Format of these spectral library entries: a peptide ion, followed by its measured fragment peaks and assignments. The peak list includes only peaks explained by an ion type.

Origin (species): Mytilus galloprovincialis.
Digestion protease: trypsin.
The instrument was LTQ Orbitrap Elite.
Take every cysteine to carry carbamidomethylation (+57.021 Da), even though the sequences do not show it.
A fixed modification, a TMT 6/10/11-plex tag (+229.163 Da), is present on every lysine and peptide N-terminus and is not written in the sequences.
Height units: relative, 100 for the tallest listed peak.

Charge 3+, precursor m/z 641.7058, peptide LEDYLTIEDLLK
102.055	8	imm(E)
136.076	11	imm(Y)
187.144	17	internal-LT-CO
215.139	13	internal-LT
230.169	30	tag ion
245.076	10	internal-ED
376.275	69	y1
489.359	49	y2
587.322	100	b3
602.443	16	y3
717.470	21	y4
722.390	27	a4
750.386	52	b4
835.474	11	a5
846.505	12	y5
863.469	36	b5
946.501	29	b6-H2O
964.515	19	b6
P(correct): 0.99

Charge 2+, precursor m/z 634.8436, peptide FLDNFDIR
112.086	2	imm(R-NH3)
120.080	24	imm(F)
158.092	11	y1-NH3
175.118	53	y1
201.123	5	internal-LD-CO
229.117	3	internal-LD
230.077	4	internal-DN
230.169	41	tag ion
234.123	3	internal-NF-CO
262.117	2	internal-NF
271.176	12	y2-NH3
288.202	100	y2
343.160	2	internal-LDN
349.243	12	a1
376.186	2	internal-FDI
377.144	4	internal-DNF
377.237	18	b1
386.201	3	y3-NH3
462.325	3	a2
490.321	10	b2
492.170	3	internal-DNFD
605.348	35	b3
647.310	3	y5-NH3
664.340	15	y5
691.395	5	a4
719.391	21	b4
892.451	4	y7
981.482	21	b6
P(correct): 0.99

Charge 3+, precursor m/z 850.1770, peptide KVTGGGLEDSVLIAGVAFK
120.080	4	imm(F)
199.179	3	internal-LI-CO
227.174	2	internal-LI
228.133	4	internal-GGL
230.168	35	tag ion
242.148	2	internal-IAG
299.169	2	internal-AGVA
376.273	20	y1
422.784	2	b4++
523.340	21	y2
587.425	7	b1
594.376	28	y3
686.490	3	b2
693.443	7	y4
750.464	25	y5
787.541	2	b3
807.969	2	b12++
821.501	27	y6
901.572	4	b5
934.583	11	y7
958.600	11	b6
1043.682	14	a7
1047.661	6	y8
1071.679	9	b7
1200.715	15	b8
1315.750	100	b9
1374.790	16	a10
1384.762	23	b10-H2O
1402.776	69	b10
1483.840	8	b11-H2O
1728.020	2	b13
P(correct): 0.99